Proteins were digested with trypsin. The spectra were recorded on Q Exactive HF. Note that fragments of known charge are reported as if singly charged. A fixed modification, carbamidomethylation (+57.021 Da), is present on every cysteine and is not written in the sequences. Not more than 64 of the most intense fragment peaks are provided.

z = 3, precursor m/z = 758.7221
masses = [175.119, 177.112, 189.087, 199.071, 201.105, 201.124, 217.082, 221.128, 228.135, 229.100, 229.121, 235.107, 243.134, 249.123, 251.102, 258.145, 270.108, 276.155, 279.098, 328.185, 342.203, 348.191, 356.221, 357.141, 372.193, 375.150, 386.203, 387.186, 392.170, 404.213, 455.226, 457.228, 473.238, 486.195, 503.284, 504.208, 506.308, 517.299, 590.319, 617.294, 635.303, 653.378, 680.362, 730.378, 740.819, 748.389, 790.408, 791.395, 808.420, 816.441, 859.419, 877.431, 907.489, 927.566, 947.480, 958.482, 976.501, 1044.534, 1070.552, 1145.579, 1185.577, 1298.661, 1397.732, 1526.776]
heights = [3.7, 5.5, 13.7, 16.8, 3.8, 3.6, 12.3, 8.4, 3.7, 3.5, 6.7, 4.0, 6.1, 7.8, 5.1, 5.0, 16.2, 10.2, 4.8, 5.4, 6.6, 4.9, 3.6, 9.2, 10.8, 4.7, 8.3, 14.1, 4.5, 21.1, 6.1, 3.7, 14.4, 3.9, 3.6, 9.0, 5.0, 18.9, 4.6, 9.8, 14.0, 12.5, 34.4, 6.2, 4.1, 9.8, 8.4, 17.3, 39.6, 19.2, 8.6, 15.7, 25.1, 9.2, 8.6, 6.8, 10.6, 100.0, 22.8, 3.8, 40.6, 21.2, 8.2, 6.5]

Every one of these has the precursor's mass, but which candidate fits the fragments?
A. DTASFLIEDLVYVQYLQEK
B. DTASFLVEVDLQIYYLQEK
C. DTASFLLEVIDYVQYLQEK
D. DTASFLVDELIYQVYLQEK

Option C, DTASFLLEVIDYVQYLQEK. The counts of b and y ions that match are 14 for A, 7 for B, 17 for C and 9 for D.

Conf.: 99%
Peaks accounted for: 1185.577 is y9; 808.420 is y6; 680.362 is y5; 907.489 is y7; 1070.552 is y8; 1298.661 is y10; 404.213 is y3; 517.299 is y4; 791.395 is y6-NH3; 199.071 is b2-H2O; 270.108 is b3-H2O; 877.431 is b8; 387.186 is y3-NH3; 635.303 is b6; 189.087 is a2; 217.082 is b2; 976.501 is b9; 276.155 is y2; 748.389 is b7; 617.294 is b6-H2O; 357.141 is b4-H2O; 504.208 is b5-H2O; 859.419 is b8-H2O; 790.408 is y6-H2O; 386.203 is y3-H2O; 1397.732 is y11; 958.482 is b9-H2O; 342.203 is internal LEV; 1526.776 is y12; 730.378 is b7-H2O; 243.134 is internal LE; 328.185 is internal VID; 251.102 is internal DY-CO; 258.145 is y2-H2O; 348.191 is internal SFL; 279.098 is internal DY; 375.150 is b4; 235.107 is internal SF; 228.135 is internal VQ; 457.228 is internal EVID; 356.221 is internal LLE; 503.284 is internal FLLE